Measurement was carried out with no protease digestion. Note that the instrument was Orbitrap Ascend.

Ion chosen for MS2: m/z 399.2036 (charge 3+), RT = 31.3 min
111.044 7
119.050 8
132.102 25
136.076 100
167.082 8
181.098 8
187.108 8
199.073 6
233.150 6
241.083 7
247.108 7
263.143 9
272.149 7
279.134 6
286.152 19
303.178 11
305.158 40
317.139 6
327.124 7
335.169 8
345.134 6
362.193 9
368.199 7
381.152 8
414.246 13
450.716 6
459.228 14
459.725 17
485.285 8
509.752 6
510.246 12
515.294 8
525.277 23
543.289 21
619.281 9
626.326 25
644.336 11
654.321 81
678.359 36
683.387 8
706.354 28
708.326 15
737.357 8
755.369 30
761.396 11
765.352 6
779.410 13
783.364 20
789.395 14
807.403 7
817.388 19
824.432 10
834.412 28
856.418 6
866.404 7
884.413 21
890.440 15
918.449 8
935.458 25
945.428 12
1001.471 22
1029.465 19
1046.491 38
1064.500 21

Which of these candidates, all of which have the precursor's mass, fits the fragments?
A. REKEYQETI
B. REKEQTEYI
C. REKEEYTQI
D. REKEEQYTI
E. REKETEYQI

Option A, REKEYQETI. Looking at matched b and y ions, we get 10 for A, 6 for B, 6 for C, 7 for D and 7 for E.

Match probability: 99%
Peak labels: {"132.102": "y1", "233.150": "y2", "362.193": "y3", "286.152": "b2", "414.246": "b3", "543.289": "b4", "272.149": "b4(2+)", "706.354": "b5", "834.412": "b6", "1064.500": "b8", "525.277": "b4-H2O", "263.143": "b4-H2O(2+)", "817.388": "b6-NH3", "1046.491": "b8-H2O", "515.294": "a4", "678.359": "a5", "136.076": "immonium Y"}